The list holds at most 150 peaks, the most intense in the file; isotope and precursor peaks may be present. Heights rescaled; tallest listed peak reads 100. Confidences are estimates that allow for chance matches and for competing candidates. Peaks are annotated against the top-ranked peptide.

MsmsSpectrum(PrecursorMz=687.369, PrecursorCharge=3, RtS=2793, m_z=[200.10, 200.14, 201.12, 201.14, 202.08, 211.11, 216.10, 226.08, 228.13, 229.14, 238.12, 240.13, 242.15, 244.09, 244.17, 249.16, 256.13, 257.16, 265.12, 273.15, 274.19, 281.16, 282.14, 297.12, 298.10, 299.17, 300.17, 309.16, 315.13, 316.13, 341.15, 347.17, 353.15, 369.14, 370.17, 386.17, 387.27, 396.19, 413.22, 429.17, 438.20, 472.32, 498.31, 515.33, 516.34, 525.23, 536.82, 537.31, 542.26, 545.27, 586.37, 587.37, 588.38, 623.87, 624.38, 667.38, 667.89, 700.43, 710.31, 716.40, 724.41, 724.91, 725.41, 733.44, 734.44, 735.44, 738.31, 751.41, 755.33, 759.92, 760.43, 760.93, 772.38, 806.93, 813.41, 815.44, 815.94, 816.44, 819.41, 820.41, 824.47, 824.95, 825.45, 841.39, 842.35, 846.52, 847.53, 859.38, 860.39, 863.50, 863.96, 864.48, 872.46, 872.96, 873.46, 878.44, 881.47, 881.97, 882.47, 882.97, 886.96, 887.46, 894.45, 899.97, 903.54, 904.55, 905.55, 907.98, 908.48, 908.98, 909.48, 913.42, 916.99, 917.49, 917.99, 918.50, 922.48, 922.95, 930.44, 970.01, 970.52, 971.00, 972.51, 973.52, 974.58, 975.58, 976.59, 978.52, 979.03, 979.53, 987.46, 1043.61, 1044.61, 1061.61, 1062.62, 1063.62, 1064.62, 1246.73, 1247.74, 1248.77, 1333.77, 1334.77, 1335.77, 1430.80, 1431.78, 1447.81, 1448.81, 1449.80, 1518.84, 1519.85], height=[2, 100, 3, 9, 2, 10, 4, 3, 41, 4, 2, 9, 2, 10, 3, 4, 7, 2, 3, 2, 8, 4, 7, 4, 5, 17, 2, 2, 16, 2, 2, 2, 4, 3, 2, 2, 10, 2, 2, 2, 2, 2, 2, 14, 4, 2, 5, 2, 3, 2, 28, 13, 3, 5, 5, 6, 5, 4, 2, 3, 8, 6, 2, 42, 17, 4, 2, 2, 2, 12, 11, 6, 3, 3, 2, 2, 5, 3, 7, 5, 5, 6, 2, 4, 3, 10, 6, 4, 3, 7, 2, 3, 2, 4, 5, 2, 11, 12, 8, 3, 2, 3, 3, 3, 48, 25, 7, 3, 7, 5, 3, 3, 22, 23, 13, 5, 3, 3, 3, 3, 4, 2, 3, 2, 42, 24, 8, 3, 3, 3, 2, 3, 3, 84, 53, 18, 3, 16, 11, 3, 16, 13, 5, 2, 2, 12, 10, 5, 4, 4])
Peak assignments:
* 200.10 = internal-AQ
* 200.14 = a2
* 201.14 = a2 iso1
* 202.08 = internal-NS
* 211.11 = b2-NH3
* 216.10 = internal-SAG
* 226.08 = internal-NE-H2O
* 228.13 = b2
* 229.14 = b2 iso1
* 242.15 = internal-QL
* 244.09 = internal-NE
* 257.16 = y2-NH3
* 273.15 = internal-SK[Carbamidomethyl]
* 274.19 = y2
* 281.16 = b3-H2O
* 282.14 = b3-NH3
* 297.12 = internal-ANE-H2O
* 299.17 = b3
* 300.17 = b3 iso1
* 315.13 = internal-ANE
* 316.13 = internal-ANE iso1
* 347.17 = internal-FAQ
* 386.17 = internal-ANEA
* 387.27 = y3
* 396.19 = b4-NH3
* 413.22 = b4
* 429.17 = internal-NEAN
* 498.31 = y4-NH3
* 515.33 = y4
* 516.34 = y4 iso1
* 525.23 = b5-NH3
* 542.26 = b5
* 586.37 = y5
* 587.37 = y5 iso1
* 623.87 = y11²⁺
* 624.38 = y11²⁺ iso1
* 667.38 = y12²⁺
* 667.89 = y12²⁺ iso1
* 710.31 = b7-NH3
* 716.40 = y6-NH3
* 724.41 = y13²⁺
* 733.44 = y6
* 734.44 = y6 iso1
* 735.44 = y6 iso2
* 751.41 = y14-NH3²⁺
* 759.92 = y14²⁺
* 760.43 = y14²⁺ iso1
* 760.93 = y14²⁺ iso2
* 815.44 = y15-H2O²⁺
* 846.52 = y7
* 847.53 = y7 iso1
* 872.46 = y16-H2O²⁺
* 872.96 = y16-NH3²⁺
* 873.46 = y16-NH3²⁺ iso1
* 881.47 = y16²⁺
* 881.97 = y16²⁺ iso1
* 882.47 = y16²⁺ iso2
* 903.54 = y8
* 904.55 = y8 iso1
* 905.55 = y8 iso2
* 907.98 = y17-H2O²⁺
* 908.48 = y17-NH3²⁺
* 908.98 = y17-NH3²⁺ iso1
* 909.48 = y17-NH3²⁺ iso2
* 916.99 = y17²⁺
* 917.49 = y17²⁺ iso1
* 917.99 = y17²⁺ iso2
* 918.50 = y17²⁺ iso3
* 974.58 = y9
* 975.58 = y9 iso1
* 976.59 = y9 iso2
* 1043.61 = y10-H2O
* 1044.61 = y10-H2O iso1
* 1061.61 = y10
* 1062.62 = y10 iso1
* 1063.62 = y10 iso2
* 1064.62 = y10 iso3
* 1246.73 = y11
* 1247.74 = y11 iso1
* 1333.77 = y12
* 1334.77 = y12 iso1
* 1335.77 = y12 iso2
* 1447.81 = y13
* 1448.81 = y13 iso1
* 1518.84 = y14
* 1519.85 = y14 iso1
Candidate sequences: {"NLANEANSK[Carbamidomethyl]SAGLFAQLVR": 0.90}
Chemical formula: C88H146N28O29; Bonds covered: 16 of 18; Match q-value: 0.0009; Taxon: Galleria mellonella; Residues whose order the peaks leave open: N1-L2, V18-R19

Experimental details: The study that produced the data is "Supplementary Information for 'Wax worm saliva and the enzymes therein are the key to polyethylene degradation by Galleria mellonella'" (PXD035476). The sample was sourced from Galleria mellonella. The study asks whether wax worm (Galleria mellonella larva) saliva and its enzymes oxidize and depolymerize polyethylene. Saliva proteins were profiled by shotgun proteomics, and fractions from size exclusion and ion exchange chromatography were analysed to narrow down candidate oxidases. The sample: material: saliva; time: larva; medium: beeswax. Digested with trypsin. These spectra were measured on Q Exactive HF.